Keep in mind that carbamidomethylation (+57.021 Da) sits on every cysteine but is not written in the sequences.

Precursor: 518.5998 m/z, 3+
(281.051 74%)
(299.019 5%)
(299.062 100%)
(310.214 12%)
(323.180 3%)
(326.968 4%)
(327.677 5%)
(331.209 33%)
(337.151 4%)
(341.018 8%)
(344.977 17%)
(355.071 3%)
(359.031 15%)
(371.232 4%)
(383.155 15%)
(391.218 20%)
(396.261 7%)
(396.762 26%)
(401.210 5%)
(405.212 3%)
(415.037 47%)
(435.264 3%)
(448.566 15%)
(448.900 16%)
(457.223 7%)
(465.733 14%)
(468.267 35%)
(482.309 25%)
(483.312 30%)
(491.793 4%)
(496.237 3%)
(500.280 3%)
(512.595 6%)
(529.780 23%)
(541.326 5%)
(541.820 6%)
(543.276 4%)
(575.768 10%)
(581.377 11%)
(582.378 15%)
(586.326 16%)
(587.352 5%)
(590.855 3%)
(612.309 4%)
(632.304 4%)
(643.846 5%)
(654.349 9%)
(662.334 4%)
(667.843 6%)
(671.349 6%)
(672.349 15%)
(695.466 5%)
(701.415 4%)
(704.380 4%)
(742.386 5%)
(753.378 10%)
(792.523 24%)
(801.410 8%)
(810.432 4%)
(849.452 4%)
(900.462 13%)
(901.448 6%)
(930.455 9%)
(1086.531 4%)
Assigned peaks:
  331.209 y3
  468.267 y4
  654.349 y5
  327.677 y5++
  801.410 y6
  401.210 y6++
  930.455 y7
  465.733 y7++
  529.780 y8++
  586.326 y9++
  643.846 y10++
  672.349 y11++
  448.566 y11+++
  383.155 b4
  496.237 b5
  753.378 b7
  900.462 b8
  1086.531 b9
  457.223 y7-NH3++
  512.595 prec-H2O+++
  371.232 int. LKE
  405.212 int. KEF
  448.900 y11+++ isotope
Best candidate: (-17.03)-QVGDLKEFWHVGR [99%]
Chemical formula: C72H104N20O19
Explained intensity: 33%
Protein match: 2-oxoglutarate-dependent ethylene/succinate-forming enzyme (MXAN_1466, Q1DCA0)
Stretches of unproven order: Q1-V2, V11-R13

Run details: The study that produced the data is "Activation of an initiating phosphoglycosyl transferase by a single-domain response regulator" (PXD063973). Organism: Myxococcus xanthus DK 1622. Experimental condition: strain: DK1622 background; material: cells. Cleavage enzyme: trypsin. The fragmentation method was HCD, and the measurements were made on Orbitrap Exploris 480.